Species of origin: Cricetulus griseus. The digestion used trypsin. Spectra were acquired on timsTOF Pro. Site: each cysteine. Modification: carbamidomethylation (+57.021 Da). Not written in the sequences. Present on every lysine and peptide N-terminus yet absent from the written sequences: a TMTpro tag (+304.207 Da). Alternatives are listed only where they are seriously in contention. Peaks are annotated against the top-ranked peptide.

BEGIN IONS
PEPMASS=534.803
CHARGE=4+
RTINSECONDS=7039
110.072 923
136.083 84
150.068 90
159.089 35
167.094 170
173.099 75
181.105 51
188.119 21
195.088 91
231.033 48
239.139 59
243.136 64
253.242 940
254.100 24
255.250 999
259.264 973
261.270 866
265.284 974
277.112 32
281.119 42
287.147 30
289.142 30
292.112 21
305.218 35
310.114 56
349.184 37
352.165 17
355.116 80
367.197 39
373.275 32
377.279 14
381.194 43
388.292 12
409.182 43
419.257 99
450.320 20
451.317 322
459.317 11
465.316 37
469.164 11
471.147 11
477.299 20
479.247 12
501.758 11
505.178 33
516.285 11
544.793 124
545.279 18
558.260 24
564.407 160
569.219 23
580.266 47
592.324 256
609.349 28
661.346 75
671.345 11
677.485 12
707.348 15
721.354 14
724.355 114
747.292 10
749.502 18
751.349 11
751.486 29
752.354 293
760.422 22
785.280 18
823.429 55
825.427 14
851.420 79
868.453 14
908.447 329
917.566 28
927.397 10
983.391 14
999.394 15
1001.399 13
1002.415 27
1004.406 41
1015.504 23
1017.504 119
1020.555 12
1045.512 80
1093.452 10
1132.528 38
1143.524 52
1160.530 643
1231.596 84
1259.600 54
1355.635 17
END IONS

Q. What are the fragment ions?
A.
Imm-H: 110.07
int. GHD: 310.11
int. VGHD: 409.18
y1+: 451.32
b2+: 477.30
y2+: 564.41
b3+: 592.32
y3+: 677.49
b11-H2O++: 721.35
a4+: 724.36
b4+: 752.35
a5+: 823.43
b5+: 851.42
b6+: 908.45
a7+: 1017.50
b7+: 1045.51
a8+: 1132.53
b8+: 1160.53
a9+: 1231.60
b9+: 1259.60

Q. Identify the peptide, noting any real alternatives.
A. ATDCVGHDVVTLLK (99%)